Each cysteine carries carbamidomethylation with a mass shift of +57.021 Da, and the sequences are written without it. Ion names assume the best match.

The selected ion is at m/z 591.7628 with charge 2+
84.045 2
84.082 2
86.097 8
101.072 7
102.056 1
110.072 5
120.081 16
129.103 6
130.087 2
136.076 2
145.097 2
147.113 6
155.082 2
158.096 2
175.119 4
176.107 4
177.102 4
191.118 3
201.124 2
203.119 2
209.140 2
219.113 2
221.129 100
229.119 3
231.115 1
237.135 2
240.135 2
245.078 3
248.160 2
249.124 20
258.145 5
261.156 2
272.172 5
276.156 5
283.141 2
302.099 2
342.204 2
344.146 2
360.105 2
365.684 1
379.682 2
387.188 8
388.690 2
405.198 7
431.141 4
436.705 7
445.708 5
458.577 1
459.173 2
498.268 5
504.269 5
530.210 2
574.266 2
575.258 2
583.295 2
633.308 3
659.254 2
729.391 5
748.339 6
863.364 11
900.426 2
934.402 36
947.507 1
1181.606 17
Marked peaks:
y1+ 147.113
y2+ 276.156
y3+ 405.198
y4+ 504.269
y5+ 633.308
y6+ 748.339
y7+ 863.364
y8+ 934.402
b2+ 249.124
y1-H2O+ 129.103
y1-NH3+ 130.087
y2-H2O+ 258.145
y3-H2O+ 387.188
b2-H2O+ 231.115
a2+ 221.129
FA-CO internal 191.118
EV-CO internal 201.124
FA internal 219.113
EV internal 229.119
DE internal 245.078
ADD internal 302.099
DEV internal 344.146
DDE internal 360.105
ADDE internal 431.141
DDEV internal 459.173
imm(E-H2O) 84.045
imm(K-NH3) 84.082
imm(E) 102.056
imm(F) 120.081
Top hit: TFADDEVEEK
How sure: 99%
Elemental formula: C50H75N11O22 | Theoretical neutral mass: 1181.5088 Da | Backbone bonds with an ion: 8 of 9 | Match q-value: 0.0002 | Protein: 26S proteasome regulatory subunit 7 homolog (SMACR_00604, A0A8S8ZNW1) | Protein positions: 15-24 | Species: Sordaria macrospora | Observed mass: 1181.511 Da

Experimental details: The sample under study is from Sordaria macrospora. Sample conditions: material: mycelium; medium: Sordaria Westergaard's medium with 50 nM biotin and 40 mg/L arginine; time: 4 days growth; treatment: biotin boost 10 µM, 30 min; extract: biotin affinity purification (Strep-Tactin). The peptides result from digestion with trypsin. For these measurements the instrument was Q Exactive HF. Processing: isotope clusters collapsed and converted to charge 1; other peaks left as measured.